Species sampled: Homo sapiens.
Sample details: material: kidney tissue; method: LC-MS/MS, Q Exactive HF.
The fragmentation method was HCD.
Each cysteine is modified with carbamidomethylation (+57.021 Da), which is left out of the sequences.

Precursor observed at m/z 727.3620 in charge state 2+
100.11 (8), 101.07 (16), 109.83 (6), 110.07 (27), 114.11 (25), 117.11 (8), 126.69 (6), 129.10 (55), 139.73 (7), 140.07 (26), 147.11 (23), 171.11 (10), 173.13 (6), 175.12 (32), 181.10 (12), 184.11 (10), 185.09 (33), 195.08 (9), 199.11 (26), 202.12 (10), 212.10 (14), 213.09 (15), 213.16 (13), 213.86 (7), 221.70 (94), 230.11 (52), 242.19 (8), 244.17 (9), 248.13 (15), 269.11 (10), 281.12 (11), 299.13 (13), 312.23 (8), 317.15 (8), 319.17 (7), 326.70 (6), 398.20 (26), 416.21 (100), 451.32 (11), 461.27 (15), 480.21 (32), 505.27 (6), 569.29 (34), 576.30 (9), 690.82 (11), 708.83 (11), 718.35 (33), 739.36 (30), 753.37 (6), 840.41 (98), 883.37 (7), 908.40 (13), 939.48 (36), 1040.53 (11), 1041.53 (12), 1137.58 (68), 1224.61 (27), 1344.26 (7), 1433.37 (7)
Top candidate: QTSPTVTYDSNLK - confident
Modifications: none
Monoisotopic mass: 1452.7096 Da
Mass error: -0.1 ppm
Explained intensity: 53%
Protein match: Maltase-glucoamylase (MGAM, O43451)
Protein's organism: Homo sapiens
Precursor neutral mass: 1452.709 Da
Order not fixed by the main ion series: Q1-T2, S10-L12
Peak annotations: 147.11 = y1, 461.27 = y4, 576.30 = y5, 739.36 = y6, 840.41 = y7, 939.48 = y8, 1040.53 = y9, 1137.58 = y10, 569.29 = y10++, 1224.61 = y11, 230.11 = b2, 317.15 = b3, 129.10 = y1-H2O, 242.19 = y2-H2O, 212.10 = b2-H2O, 213.09 = b2-NH3, 299.13 = b3-H2O, 101.07 = a1, 202.12 = a2, 718.35 = precursor-H2O++, 171.11 = int PT-CO, 181.10 = int PT-H2O, 185.09 = int SP, 199.11 = int PT, 1041.53 = y9 M+1